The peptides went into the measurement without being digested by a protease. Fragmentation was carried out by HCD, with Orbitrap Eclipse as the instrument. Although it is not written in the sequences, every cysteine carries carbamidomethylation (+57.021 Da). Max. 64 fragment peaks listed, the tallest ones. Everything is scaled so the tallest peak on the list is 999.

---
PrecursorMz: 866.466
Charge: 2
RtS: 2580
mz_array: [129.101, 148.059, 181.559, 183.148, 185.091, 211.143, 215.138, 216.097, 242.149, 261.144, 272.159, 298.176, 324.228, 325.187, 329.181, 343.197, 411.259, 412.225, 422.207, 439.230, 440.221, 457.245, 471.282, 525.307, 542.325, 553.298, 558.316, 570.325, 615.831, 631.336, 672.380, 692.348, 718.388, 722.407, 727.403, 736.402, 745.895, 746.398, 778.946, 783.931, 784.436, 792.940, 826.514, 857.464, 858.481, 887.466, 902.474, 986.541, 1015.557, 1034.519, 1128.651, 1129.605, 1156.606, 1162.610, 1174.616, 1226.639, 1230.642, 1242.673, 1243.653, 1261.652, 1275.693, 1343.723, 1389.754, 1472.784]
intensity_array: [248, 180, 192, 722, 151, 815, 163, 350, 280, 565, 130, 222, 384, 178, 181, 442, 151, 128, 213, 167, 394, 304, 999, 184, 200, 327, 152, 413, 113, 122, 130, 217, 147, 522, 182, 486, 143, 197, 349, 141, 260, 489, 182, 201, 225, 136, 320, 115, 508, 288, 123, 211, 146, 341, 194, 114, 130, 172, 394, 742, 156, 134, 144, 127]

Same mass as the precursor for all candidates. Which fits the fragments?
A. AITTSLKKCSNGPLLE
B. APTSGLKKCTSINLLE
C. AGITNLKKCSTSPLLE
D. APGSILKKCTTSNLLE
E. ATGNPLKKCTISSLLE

Candidate C. Match counts for b and y ions: 7 for A, 4 for B, 21 for C, 4 for D and 4 for E.

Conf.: 0.99
Fragment assignments:
148.059 → y1
183.148 → internal PL-CO
185.091 → internal SP
211.143 → internal PL
215.138 → internal IT
216.097 → internal TN
242.149 → b3
261.144 → y2
272.159 → internal GIT
298.176 → internal SPL
324.228 → internal PLL
325.187 → b4-H2O
329.181 → internal ITN
343.197 → b4
411.259 → internal SPLL
439.230 → b5-H2O
440.221 → b5-NH3
457.245 → b5
471.282 → y4
553.298 → b6-NH3
558.316 → y5
570.325 → b6
631.336 → b12²⁺
727.403 → b14-H2O²⁺
736.402 → b14²⁺
745.895 → y13²⁺
746.398 → y7
783.931 → b15-H2O²⁺
784.436 → b15-NH3²⁺
792.940 → b15²⁺
826.514 → b8
857.464 → parent-H2O²⁺
986.541 → b9
1034.519 → y9
1156.606 → b11-H2O
1162.610 → y10
1174.616 → b11
1243.653 → b12-H2O
1261.652 → b12
1275.693 → y11
1389.754 → y12
1472.784 → y13-H2O